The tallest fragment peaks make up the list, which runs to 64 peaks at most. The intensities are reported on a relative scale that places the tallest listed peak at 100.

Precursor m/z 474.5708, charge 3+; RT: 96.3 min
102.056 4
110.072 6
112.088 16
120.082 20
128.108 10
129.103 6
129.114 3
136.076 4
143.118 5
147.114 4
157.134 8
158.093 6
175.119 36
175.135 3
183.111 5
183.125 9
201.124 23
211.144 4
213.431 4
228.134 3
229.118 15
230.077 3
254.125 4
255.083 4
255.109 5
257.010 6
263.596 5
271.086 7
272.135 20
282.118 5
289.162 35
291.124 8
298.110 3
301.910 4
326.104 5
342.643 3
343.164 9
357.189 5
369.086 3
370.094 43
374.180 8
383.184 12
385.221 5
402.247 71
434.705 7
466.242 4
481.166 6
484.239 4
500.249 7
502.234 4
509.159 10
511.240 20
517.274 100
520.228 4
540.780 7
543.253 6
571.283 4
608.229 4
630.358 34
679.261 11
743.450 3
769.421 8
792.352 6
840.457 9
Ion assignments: no ion series assigned
Rank 1: no peptide assigned

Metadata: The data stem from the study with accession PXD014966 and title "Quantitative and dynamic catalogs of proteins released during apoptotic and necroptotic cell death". The biological material was derived from Homo sapiens. Recorded for this sample: treatment: vehicle (DMSO); time: 7 h; method: label-free. The protease here was trypsin. Dissociation method: HCD.